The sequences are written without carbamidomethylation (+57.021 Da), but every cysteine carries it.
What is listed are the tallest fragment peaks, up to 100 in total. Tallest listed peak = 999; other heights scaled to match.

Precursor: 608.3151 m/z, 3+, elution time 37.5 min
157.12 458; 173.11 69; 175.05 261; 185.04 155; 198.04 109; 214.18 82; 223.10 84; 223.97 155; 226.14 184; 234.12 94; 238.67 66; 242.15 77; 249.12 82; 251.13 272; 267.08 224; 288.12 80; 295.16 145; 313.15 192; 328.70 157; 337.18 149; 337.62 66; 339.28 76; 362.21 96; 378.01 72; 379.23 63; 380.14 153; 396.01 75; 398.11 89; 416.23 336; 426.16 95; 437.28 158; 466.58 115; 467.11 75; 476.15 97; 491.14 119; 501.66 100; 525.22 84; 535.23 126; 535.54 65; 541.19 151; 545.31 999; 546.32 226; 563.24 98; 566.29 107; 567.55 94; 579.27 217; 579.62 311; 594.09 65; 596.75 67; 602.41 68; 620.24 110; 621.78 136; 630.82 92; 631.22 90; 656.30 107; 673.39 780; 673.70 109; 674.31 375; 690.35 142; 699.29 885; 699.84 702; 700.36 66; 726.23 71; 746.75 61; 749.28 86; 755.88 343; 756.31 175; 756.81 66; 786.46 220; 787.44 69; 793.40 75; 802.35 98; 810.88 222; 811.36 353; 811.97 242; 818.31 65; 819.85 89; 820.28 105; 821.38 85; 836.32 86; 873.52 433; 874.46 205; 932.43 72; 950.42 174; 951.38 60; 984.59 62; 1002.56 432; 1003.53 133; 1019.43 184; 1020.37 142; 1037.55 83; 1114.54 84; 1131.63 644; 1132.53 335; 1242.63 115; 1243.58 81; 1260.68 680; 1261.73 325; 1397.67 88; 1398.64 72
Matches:
1. SPQLHEEESLKEQLR - near certain, 99%
Elemental formula: C77H127N23O28 | Monoisotopic mass: 1821.9221 Da | Error: +0.8 ppm | Bonds covered: 14 of 14 | Neutral mass: 1821.923 Da | Termini: one end was not made by the enzyme | Order not shown by the fragments: none
Annotation:
y4+	545.31
y11++	699.29
y5+	673.39
y10+	1260.68
y9+	1131.63
a2+ or y1-H2O+	157.12
y7+	873.52
y8+	1002.56
y12++	755.88
y3+	416.23
y9+ M+1	1132.53
y10+ M+1	1261.73
y14+++	579.62
y1+	175.05
y4+ M+1	546.32
y6+	786.46
y7+ M+1	874.46
b3+	313.15
b9-H2O+	1019.43
b8+	950.42
y7++	437.28
b2+	185.04
y5++	337.18
b3-H2O+	295.16
y11-H2O++	690.35
b9-H2O+ M+1	1020.37
y8+ M+1	1003.53
y10-H2O+	1242.63
y9++	566.29
y8++	501.66
b5+	563.24
b4+	426.16
y10++ or b11-H2O++	630.82
y13++	819.85
y11+	1397.67
y9-NH3+	1114.54
b9+	1037.55
y10-H2O+ M+1	1243.58
y2+	288.12
b8-H2O+	932.43
y11+ M+1	1398.64
y9+++	378.01
y6+ M+1	787.44
precursor-H2O+++	602.41
y8-H2O+	984.59
b8+ M+1	951.38

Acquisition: The peptides come from proteins digested with trypsin. Fragmentation was done with HCD. Fragment tolerance: 0.5 m/z.